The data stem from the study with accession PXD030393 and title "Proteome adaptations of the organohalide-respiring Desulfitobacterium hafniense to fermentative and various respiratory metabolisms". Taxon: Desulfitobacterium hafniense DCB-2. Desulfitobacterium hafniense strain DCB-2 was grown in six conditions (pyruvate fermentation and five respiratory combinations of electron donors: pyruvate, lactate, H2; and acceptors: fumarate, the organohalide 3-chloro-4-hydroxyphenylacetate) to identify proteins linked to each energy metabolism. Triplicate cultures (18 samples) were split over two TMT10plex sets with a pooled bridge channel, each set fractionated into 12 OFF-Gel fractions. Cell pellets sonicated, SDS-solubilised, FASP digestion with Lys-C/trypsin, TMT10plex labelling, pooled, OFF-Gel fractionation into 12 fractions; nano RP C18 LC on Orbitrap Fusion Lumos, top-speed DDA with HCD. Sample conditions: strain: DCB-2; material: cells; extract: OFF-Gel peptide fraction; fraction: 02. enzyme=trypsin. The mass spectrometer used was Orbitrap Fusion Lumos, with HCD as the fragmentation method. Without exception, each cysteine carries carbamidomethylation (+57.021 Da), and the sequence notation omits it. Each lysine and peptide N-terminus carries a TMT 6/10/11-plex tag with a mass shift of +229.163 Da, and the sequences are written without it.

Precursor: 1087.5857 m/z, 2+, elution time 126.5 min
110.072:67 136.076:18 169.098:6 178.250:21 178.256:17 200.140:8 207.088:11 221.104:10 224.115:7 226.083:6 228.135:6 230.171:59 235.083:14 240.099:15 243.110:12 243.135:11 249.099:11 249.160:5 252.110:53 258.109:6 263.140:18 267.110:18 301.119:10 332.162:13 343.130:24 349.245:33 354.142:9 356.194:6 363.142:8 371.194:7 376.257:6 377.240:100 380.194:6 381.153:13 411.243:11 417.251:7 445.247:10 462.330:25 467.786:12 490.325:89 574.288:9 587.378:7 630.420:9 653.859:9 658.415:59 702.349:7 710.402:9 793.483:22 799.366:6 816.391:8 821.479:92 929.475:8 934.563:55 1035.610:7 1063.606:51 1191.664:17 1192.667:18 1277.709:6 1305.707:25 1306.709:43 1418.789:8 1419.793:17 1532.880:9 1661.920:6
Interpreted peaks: immonium H 110.072; immonium Y 136.076; int(PA) 169.098; int(NI-CO) 200.140; int(HN-CO) 224.115; int(NI) 228.135; intact tag 230.171; int(EQ-H2O) 240.099; int(QN) 243.110; int(LE) 243.135; int(EH-H2O) 249.099; int(HN) 252.110; int(EQ) 258.109; y2 263.140; int(EH) 267.110; int(PAY) 332.162; a1 349.245; int(QNI) 356.194; int(EHN-H2O) 363.142; int(LEQ) 371.194; b1 377.240; int(LEH) 380.194; int(EHN) 381.153; int(LPAY) 445.247; a2 462.330; b2 490.325; int(PAYLE) 574.288; b3 587.378; a4 630.420; b4 658.415; int(PAYLEQ) 702.349; a5 793.483; b5 821.479; b6 934.563; a7 1035.610; b7 1063.606; b8 1191.664; b8 isotope 1192.667; a9 1277.709; b9 1305.707; b10 1418.789
Peptide call: FLPAYLEQNILEHNPF (confident, 99%)
Mods: only the fixed ones; Monoisotopic mass: 2173.1411 Da; Precursor error: +7.2 ppm; Intensity explained: 78%; Bonds covered: 11 of 15; Protein match: Pyruvate, phosphate dikinase (Dhaf_4251, B8FUI7); Location: 791-806; Species: Desulfitobacterium hafniense; Cleavage: one end was not made by the enzyme; Stretches of unproven order: L11-N14, P15-F16